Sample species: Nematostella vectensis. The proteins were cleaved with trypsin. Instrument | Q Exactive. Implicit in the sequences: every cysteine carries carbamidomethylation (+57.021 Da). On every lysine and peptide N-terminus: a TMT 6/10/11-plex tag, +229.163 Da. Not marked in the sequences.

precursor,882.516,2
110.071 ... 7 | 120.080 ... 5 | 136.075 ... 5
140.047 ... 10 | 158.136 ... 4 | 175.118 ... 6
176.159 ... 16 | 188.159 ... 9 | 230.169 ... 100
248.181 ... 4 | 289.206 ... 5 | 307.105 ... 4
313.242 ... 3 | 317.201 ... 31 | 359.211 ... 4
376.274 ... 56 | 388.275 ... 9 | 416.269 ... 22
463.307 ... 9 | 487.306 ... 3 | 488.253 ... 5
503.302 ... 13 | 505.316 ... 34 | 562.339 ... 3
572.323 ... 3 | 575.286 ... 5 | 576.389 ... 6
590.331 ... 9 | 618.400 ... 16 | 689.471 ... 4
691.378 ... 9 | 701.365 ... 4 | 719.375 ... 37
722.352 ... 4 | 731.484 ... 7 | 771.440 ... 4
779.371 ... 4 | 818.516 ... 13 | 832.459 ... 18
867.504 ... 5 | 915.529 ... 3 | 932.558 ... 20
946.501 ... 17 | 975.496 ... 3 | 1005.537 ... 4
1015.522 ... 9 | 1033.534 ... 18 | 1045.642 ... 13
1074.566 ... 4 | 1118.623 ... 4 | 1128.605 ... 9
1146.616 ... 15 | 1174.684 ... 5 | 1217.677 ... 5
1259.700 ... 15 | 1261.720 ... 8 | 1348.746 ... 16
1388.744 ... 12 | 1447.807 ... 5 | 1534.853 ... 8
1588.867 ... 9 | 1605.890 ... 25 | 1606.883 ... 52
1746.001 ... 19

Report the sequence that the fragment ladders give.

Neutral mass 1763.017 Da (precursor m/z 882.516, 2+).

y ions read from the C-terminal end; the starting point is water plus a proton (19.018):
y1 376.274: +357.256 = K(+229.16)
y2 505.316: +129.042 = E
y3 618.400: +113.084 = L/I
y4 731.484: +113.084 = L/I
y5 818.516: +87.032 = S
y6 932.558: +114.042 = N
y7 1045.642: +113.084 = L/I
y8 1174.684: +129.042 = E
y9 1261.720: +87.036 = S
y10 1348.746: +87.026 = S
y11 1447.807: +99.061 = V
The gap from the last y ion to the whole peptide (MH+) is 316.22, which corresponds to S with the terminal +229.16

The b ions, taken from the N-terminus, build up from a proton (1.007):
b1 317.201: +316.194 = S with the terminal +229.16
b2 416.269: +99.068 = V
b3 503.302: +87.033 = S
b4 590.331: +87.029 = S
b5 719.375: +129.044 = E
b6 832.459: +113.084 = L/I
b7 946.501: +114.042 = N
b8 1033.534: +87.033 = S
b9 1146.616: +113.082 = L/I
b10 1259.700: +113.084 = L/I
b11 1388.744: +129.044 = E
Remainder from the last b ion to MH+ minus water: 357.27 = K(+229.16)

This spectrum was matched to SVSSEINSLIEK, which has a computed mass of 1763.008 Da. Note that the steps do not separate L from I.

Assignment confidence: 99%
Fragment ions:
ion	m/z
tag ion	230.17
a1	289.21
b1	317.20
y1	376.27
a2	388.28
b2	416.27
y2-H2O	487.31
b3	503.30
y2	505.32
a4	562.34
b4-H2O	572.32
b4	590.33
y3	618.40
a5	691.38
b5-H2O	701.37
b5	719.38
y4	731.48
y5	818.52
b6	832.46
y6-NH3	915.53
y6	932.56
b7	946.50
a8	1005.54
b8-H2O	1015.52
b8	1033.53
y7	1045.64
a9	1118.62
b9-H2O	1128.61
b9	1146.62
y8	1174.68
b10	1259.70
y9	1261.72
y10	1348.75
b11	1388.74
y11	1447.81